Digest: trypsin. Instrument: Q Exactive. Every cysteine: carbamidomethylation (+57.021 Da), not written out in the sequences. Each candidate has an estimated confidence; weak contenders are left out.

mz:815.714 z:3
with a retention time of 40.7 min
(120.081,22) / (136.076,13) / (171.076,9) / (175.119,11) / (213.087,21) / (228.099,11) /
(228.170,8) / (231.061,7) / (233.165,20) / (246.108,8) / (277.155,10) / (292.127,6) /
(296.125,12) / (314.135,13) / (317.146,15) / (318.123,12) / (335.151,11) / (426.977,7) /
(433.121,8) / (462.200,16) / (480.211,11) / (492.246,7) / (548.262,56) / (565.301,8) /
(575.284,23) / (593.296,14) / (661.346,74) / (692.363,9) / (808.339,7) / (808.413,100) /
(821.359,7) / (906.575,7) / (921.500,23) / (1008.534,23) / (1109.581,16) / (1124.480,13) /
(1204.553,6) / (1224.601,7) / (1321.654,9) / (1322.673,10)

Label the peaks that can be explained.
175.119	y1
335.151	y2
548.262	y4
661.346	y5
808.413	y6
921.500	y7
1008.534	y8
1109.581	y9
1224.601	y10
1321.654	y11
246.108	b3
317.146	b4
480.211	b5
593.296	b6
692.363	b7
1124.480	b11
318.123	y2-NH3
171.076	b2-H2O
228.099	b3-H2O
462.200	b5-H2O
575.284	b6-H2O
565.301	a6
213.087	internal DP
231.061	internal DD
277.155	internal YL
296.125	internal PDT-H2O
314.135	internal PDT
433.121	internal DDSD
120.081	imm F
136.076	imm Y

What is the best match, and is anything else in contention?
#1 TSGAYLVDDSDPDTSLFINVCR 99%

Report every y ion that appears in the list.
y1, y2, y4, y5, y6, y7, y8, y9, y10 and y11.